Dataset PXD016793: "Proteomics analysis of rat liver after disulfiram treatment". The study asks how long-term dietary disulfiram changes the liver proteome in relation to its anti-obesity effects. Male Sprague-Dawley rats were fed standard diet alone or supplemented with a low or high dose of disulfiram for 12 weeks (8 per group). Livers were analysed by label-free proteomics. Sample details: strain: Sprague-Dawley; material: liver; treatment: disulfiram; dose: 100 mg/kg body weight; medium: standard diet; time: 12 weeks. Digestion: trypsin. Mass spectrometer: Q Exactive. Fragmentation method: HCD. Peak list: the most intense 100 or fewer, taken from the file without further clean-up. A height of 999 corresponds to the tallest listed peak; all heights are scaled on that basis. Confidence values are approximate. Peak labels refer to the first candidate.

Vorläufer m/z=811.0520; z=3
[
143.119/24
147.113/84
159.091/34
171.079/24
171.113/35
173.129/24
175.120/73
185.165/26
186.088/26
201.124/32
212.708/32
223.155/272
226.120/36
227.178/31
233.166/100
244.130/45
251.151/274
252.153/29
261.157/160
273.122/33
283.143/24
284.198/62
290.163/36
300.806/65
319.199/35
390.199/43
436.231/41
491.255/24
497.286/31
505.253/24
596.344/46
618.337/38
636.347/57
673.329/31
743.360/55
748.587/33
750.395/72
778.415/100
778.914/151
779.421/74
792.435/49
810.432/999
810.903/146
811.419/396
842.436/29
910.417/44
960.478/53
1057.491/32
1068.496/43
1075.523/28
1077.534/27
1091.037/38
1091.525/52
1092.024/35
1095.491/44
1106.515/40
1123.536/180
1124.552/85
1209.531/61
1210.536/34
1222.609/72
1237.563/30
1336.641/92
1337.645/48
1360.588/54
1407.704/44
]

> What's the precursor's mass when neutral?
2430.134 Da, i.e. (m/z − 1.00728) × 3.

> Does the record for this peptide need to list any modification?
Yes. To be listed: carbamidomethylation on C8.

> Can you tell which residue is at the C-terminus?
K = lysine.

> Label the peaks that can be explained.
143.119 (internal LG-CO), 147.113 (y1), 159.091 (immonium W), 171.113 (internal LG), 173.129 (internal SL-CO), 186.088 (internal GQ), 201.124 (internal SL), 223.155 (a2), 244.130 (y2-NH3), 251.151 (b2), 252.153 (b2 iso1), 261.157 (y2), 273.122 (internal GQS), 290.163 (b3-H2O), 390.199 (y3), 436.231 (b4), 505.253 (b5-H2O), 618.337 (b6-H2O), 636.347 (b6), 673.329 (y5), 750.395 (b7), 910.417 (b8), 960.478 (y7), 1095.491 (b10), 1106.515 (y8-NH3), 1123.536 (y8), 1209.531 (b11), 1210.536 (b11 iso1), 1222.609 (y9), 1336.641 (y10), 1337.645 (y10 iso1), 1407.704 (y11)

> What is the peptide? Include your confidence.
HLGQSLNC[+57.0215]NANVYMRPWENK (0.99)

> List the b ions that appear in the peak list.
b2, b4, b6, b7, b8, b10 and b11.